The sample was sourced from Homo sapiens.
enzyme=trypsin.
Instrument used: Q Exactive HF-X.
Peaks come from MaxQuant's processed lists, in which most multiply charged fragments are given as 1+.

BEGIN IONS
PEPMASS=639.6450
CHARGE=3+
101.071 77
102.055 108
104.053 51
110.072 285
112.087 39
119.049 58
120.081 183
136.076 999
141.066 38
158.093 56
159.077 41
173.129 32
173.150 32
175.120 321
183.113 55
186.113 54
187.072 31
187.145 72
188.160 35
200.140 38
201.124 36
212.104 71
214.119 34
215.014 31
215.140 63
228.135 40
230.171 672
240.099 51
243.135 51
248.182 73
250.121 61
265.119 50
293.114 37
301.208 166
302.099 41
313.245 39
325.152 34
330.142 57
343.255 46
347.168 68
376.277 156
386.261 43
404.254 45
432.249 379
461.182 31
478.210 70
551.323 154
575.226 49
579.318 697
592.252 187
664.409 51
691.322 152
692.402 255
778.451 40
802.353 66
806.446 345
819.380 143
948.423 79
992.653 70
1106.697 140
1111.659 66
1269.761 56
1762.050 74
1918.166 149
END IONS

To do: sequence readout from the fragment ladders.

Precursor: m/z 639.6450; charge: 3+; neutral mass: 1915.913 Da.

Take water plus a proton (19.018) as the start and read the y series from the C-terminus:
y1 175.120: +156.102 = R
y3 347.168: +172.048 = maybe D + G; order not shown
y4 478.210: +131.042 = M
y5 592.252: +114.042 = N
y6 691.322: +99.070 = V
y7 819.380: +128.058 = Q
y8 948.423: +129.043 = E
Between the last y ion and the whole peptide (MH+): 968.50 = unidentified residues

Starting from a proton (1.007), the b series reads from the N-terminus:
b1 301.208: +300.201 = A with the terminal +229.16
b2 432.249: +131.041 = M
b3 579.318: +147.069 = F
b4 692.402: +113.084 = L/I
b5 806.446: +114.044 = N

From b 806.446, y 948.423 and the neutral mass: 163.06 = Y

Combined: (tmt)-AMFLNYEQVNM[172.048 Da]R. These steps give only the mass of each gap. Read L as L or I.

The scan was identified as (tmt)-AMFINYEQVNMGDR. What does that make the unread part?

GD weighs 172.048, for the gap of 172.048.
Whole peptide: calculated 1915.912 Da, measured 1915.913.

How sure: near certain
Fragment assignments:
ion	m/z
y1	175.120
y3	347.168
y4	478.210
y5	592.252
y6	691.322
y7	819.380
y8	948.423
b1	301.208
b2	432.249
b3	579.318
b4	692.402
b5	806.446
y1-NH3	158.093
y3-NH3	330.142
y4-NH3	461.182
y5-NH3	575.226
y7-NH3	802.353
a2	404.254
a3	551.323
a4	664.409
a5	778.451
int(IN-CO)	200.140
int(VN)	214.119
int(IN)	228.135
int(YE-CO)	265.119
int(YE)	293.114
imm Q	101.071
imm E	102.055
imm M	104.053
imm R-NH3	112.087
imm F	120.081
imm Y	136.076
cleaved tag	230.171